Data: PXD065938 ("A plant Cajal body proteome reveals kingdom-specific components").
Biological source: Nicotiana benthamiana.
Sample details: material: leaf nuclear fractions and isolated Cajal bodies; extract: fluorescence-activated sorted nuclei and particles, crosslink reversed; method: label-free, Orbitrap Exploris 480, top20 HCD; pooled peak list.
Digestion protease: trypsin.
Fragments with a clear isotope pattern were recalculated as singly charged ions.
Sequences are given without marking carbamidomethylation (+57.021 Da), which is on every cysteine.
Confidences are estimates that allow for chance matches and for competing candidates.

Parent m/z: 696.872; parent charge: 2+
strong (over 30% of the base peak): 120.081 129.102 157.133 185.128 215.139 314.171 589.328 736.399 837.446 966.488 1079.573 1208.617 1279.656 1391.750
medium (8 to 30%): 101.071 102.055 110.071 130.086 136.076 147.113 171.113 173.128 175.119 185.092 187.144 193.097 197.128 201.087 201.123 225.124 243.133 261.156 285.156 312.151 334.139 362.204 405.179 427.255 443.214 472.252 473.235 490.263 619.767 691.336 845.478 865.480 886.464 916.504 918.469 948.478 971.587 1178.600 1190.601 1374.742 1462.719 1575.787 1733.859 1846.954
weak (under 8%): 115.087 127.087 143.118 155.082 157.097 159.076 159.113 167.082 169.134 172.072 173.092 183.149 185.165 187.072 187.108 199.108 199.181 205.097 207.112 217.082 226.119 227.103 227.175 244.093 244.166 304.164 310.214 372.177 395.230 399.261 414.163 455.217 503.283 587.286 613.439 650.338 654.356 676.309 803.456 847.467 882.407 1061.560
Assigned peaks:
147.11	y1+ +K
261.16	y2+ +N
362.20	y3+ +T
490.26	y4+ +Q
589.33	y5+ +V
736.40	y6+ +F
837.45	y7+ +T
966.49	y8+ +E
1079.57	y9+ +L
1208.62	y10+ +E
1279.66	y11+ +A
185.13	b2+ +IA
314.17	b3+ +E
427.26	b4+ +L
129.10	y1-H2O+
130.09	y1-NH3+
472.25	y4-H2O+
473.24	y4-NH3+
948.48	y8-H2O+
1061.56	y9-H2O+
1190.60	y10-H2O+
157.13	a2+
399.26	a4+
173.09	internal AE-CO
201.09	internal AE
215.14	internal EL-CO
225.12	internal EL-H2O
243.13	internal EL
372.18	internal ELE
443.21	internal AELE
101.07	Imm-Q
102.06	Imm-E
120.08	Imm-F
Peptide candidates:
1. IAELETFVQTNK (0.99)
Chemical formula: C62H101N15O21
Explained intensity: 60%
Bond coverage: 11 of 11
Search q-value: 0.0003
Measured neutral mass: 1391.729 Da
Order not fixed by the main ion series: none